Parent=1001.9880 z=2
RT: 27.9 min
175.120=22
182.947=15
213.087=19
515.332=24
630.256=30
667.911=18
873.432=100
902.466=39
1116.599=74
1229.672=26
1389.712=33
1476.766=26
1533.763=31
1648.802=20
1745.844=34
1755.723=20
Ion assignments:
175.12 → y1
213.09 → int(PD)
515.33 → y4
630.26 → int(PDGSC[Carbamidomethyl]I)
873.43 → y16²⁺
902.47 → y8
1116.60 → y10
1229.67 → y11
1389.71 → y12
1476.77 → y13
1533.76 → y14
1648.80 → y15
1745.84 → y16
Proposed sequence: WAPDGSC[Carbamidomethyl]ILTNSADNILR (confident, 99%)
PTMs: carbamidomethylation on C7
Monoisotopic mass: 2001.9578 Da
Explained intensity: 90%
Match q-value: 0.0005
Protein match: Telomerase Cajal body protein 1 (WRAP53, Q9BUR4)
Organism: Homo sapiens

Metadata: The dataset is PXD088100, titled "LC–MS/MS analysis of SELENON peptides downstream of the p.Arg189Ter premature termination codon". Organism: Homo sapiens. The protease used was trypsin. The instrument was Q Exactive, and the fragmentation method was HCD.